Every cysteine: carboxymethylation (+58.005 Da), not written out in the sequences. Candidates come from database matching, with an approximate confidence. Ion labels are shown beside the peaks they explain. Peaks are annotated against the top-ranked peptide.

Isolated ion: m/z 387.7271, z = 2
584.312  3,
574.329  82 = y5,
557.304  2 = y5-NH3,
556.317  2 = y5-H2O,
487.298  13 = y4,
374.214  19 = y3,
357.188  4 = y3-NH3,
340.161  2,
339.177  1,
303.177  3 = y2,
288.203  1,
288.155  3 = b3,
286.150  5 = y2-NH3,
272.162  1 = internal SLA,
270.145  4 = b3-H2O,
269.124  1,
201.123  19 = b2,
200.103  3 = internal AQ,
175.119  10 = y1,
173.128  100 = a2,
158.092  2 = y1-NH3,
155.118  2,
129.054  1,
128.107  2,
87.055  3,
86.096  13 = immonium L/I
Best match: SLSLAQR - 0.99
Mods: none
Formula: C32H59N11O11
Calculated mass: 773.4396 Da
Error: +0.1 ppm
Backbone bonds with an ion: 5 of 6
Protein match: Metalloproteinase inhibitor 1 (TIMP1, P01033)
Taxon: Homo sapiens
Measured neutral mass: 773.440 Da
Termini: one end was not made by the enzyme
Order not fixed by the main ion series: S1-L2

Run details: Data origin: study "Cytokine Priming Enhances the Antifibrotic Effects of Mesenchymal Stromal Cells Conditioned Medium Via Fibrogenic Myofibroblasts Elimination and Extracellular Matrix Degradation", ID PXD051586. organism=Homo sapiens. Sample details: strain: adipose-derived mesenchymal stromal cells; material: conditioned medium; treatment: none (resting); extract: proteins retained on 3 kDa filter. Digestion was done with trypsin. Recorded on Orbitrap Fusion.